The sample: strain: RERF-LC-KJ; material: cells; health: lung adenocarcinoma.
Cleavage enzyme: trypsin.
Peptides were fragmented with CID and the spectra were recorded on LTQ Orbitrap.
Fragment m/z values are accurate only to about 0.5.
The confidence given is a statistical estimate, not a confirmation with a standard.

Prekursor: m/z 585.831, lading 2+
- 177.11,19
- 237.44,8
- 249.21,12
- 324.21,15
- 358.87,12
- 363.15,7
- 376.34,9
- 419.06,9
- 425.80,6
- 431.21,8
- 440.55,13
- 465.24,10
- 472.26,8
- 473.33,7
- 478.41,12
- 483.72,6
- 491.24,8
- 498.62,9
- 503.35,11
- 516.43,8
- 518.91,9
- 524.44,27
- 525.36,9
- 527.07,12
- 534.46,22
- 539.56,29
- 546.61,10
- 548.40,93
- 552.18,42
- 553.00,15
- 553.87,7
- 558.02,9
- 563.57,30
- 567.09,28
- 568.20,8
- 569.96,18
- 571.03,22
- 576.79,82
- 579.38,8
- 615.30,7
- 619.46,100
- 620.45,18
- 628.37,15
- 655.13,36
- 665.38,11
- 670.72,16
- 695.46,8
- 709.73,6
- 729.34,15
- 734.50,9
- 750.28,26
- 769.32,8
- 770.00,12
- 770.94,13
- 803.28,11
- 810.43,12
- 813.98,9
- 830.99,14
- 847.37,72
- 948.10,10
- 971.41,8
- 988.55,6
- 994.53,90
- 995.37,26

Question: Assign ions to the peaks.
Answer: y2 177.11, y3 324.21, y5 552.18, y6 665.38, b6 619.46, b7 734.50, b8 847.37, b9 994.53, b10²⁺ 548.40, b4-H2O 431.21, precursor-H2O²⁺ 576.79, y5 13C 553.00, b6 13C 620.45, b9 13C 995.37

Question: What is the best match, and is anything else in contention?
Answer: VHLVGIDIFTG - confident

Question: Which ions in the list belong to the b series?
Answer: b6, b7, b8, b9 and b10.